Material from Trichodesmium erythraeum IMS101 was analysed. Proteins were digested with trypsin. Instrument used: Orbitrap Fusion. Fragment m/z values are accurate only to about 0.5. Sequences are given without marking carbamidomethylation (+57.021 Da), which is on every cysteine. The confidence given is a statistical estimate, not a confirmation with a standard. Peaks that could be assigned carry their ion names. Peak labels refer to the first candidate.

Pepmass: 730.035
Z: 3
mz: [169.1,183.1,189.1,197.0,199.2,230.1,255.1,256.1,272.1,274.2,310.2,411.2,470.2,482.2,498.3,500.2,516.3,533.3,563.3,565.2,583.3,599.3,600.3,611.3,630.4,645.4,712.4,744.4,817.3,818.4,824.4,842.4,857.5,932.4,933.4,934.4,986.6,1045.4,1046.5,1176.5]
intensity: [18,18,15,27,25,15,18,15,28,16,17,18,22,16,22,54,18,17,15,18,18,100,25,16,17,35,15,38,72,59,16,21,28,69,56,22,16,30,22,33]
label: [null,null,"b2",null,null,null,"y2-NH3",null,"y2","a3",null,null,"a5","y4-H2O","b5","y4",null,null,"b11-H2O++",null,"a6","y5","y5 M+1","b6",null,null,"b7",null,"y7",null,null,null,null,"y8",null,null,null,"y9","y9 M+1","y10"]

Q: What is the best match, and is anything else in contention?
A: MGIPVITATQMLDSMVNNPR
Reliability: 99%

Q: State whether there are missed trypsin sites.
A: It has none.

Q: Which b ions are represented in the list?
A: b2, b5, b6 and b7.